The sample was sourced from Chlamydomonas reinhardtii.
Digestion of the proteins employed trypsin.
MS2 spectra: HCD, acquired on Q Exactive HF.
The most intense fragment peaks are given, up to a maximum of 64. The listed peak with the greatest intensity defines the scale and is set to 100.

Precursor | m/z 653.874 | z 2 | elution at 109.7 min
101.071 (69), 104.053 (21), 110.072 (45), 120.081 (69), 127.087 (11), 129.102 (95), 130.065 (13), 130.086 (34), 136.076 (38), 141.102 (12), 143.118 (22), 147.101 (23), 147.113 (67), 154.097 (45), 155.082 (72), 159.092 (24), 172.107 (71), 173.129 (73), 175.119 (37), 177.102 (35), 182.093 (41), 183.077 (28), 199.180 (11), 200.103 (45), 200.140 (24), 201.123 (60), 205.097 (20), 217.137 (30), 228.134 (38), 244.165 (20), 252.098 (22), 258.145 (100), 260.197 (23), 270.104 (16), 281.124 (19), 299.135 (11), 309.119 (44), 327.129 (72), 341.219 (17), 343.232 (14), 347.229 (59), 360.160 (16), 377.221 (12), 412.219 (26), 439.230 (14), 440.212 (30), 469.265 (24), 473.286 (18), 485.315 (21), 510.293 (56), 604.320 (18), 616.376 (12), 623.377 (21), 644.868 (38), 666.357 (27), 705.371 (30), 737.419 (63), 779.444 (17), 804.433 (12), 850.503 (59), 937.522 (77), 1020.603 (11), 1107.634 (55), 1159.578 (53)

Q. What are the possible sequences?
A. QASGLINIYSLK
ID confidence: 99%

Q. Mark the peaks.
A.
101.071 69 a1
104.053 21 none
110.072 45 none
120.081 69 none
127.087 11 none
129.102 95 y1-H2O
130.065 13 none
130.086 34 y1-NH3
136.076 38 immonium Y
141.102 12 none
143.118 22 none
147.101 23 none
147.113 67 y1
154.097 45 none
155.082 72 none
159.092 24 none
172.107 71 a2
173.129 73 internal-SL-CO
175.119 37 none
177.102 35 none
182.093 41 b2-H2O
183.077 28 b2-NH3
199.180 11 none
200.103 45 b2
200.140 24 internal-IN-CO
201.123 60 internal-SL
205.097 20 none
217.137 30 none
228.134 38 internal-IN
244.165 20 none
252.098 22 none
258.145 100 internal-SGL
260.197 23 y2
270.104 16 none
281.124 19 none
299.135 11 none
309.119 44 none
327.129 72 b4-NH3
341.219 17 internal-LIN
343.232 14 none
347.229 59 y3
360.160 16 none
377.221 12 none
412.219 26 none
439.230 14 b5-H2O
440.212 30 b5-NH3
469.265 24 none
473.286 18 none
485.315 21 none
510.293 56 y4
604.320 18 none
616.376 12 none
623.377 21 y5
644.868 38 p-H2O++
666.357 27 b7-H2O
705.371 30 none
737.419 63 y6
779.444 17 b8-H2O
804.433 12 none
850.503 59 y7
937.522 77 none
1020.603 11 y9
1107.634 55 y10
1159.578 53 none

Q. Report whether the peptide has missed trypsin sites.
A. Missed sites: 0.

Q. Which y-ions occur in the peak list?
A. y1, y2, y3, y4, y5, y6, y7, y9 and y10.